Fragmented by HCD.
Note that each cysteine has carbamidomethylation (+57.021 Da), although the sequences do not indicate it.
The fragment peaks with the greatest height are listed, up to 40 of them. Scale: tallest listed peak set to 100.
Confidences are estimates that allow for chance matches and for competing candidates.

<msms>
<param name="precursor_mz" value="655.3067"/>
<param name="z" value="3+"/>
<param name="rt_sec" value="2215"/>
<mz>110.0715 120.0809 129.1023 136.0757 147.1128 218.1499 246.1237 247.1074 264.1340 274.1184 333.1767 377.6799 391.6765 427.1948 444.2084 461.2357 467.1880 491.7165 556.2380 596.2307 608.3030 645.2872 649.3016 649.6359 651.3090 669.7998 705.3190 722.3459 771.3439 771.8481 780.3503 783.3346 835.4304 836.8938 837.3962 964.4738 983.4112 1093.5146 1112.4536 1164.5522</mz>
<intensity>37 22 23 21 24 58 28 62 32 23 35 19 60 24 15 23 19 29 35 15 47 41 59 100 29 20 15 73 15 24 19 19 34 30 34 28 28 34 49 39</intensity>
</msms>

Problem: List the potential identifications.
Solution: QYLEEHAEELNFQDAK (very high)

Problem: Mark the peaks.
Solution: imm(H) (110.07); imm(F) (120.08); y1-H2O (129.10); imm(Y) (136.08); y1 (147.11); y2 (218.15); a2 (264.13); b2-H2O (274.12); y3 (333.18); b6-H2O++ (391.68); b7-H2O++ (427.19); y4-NH3 (444.21); y4 (461.24); EEHA internal (467.19); b8-H2O++ (491.72); b9-H2O++ (556.24); y5 (608.30); b5-H2O (645.29); p-H2O+++ (649.30); p-NH3+++ (649.64); y11++ (651.31); b11-H2O++ (669.80); y6-NH3 (705.32); y6 (722.35); y13-H2O++ (771.34); y13-H2O++ M+1 (771.85); y13++ (780.35); b6-NH3 (783.33); y7 (835.43); y14++ (836.89); y14++ M+1 (837.40); y8 (964.47); b8-NH3 (983.41); y9 (1093.51); b9-NH3 (1112.45); y10 (1164.55)

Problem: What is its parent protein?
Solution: Protein-lysine methyltransferase METTL21C (METTL21C, Q5VZV1), residues 100 to 115.

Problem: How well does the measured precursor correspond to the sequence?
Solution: Calculation gives m/z 655.3059, hence an error of +1.2 ppm.